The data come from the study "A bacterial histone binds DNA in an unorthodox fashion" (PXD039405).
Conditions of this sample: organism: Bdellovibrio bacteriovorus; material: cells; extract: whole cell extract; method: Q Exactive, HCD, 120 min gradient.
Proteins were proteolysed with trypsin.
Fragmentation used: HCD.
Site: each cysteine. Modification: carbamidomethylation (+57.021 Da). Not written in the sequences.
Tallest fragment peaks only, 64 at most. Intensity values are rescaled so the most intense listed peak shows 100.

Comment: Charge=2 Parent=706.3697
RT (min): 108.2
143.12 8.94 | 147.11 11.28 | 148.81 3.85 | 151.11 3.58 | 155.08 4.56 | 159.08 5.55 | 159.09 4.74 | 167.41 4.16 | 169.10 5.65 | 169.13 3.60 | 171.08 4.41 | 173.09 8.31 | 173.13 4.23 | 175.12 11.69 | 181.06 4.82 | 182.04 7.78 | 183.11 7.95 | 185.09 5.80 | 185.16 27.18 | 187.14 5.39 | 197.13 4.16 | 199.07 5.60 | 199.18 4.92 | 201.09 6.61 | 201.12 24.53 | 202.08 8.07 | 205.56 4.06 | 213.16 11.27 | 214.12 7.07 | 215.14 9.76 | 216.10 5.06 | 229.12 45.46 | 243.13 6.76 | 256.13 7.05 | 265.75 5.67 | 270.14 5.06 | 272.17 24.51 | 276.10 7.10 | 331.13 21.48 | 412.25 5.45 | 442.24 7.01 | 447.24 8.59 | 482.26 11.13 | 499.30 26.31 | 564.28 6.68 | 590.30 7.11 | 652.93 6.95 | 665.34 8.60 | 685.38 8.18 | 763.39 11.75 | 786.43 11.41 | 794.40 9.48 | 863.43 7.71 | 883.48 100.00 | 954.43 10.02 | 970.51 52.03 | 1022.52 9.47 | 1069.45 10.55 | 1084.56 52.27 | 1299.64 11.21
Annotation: 159.09 (immonium W) | 175.12 (y1) | 185.09 (internal SP) | 201.12 (a2) | 202.08 (internal NS) | 214.12 (internal VN) | 229.12 (b2) | 272.17 (y2) | 442.24 (y8²⁺) | 499.30 (y5) | 685.38 (y6) | 786.43 (y7) | 883.48 (y8) | 970.51 (y9) | 1084.56 (y10)
Proposed peptides:
1. IDVNSPTWGGLPR [0.99]
Monoisotopic mass: 1410.7256 Da | Intensity explained: 53% | Bonds covered: 9 of 12 | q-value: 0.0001 | Protein: Hydroxamate siderophore receptor FhuE (fhuE, P16869) | Location: 268-280 | Taxon: Escherichia coli | Residues whose order the peaks leave open: I1-D2, G9-L11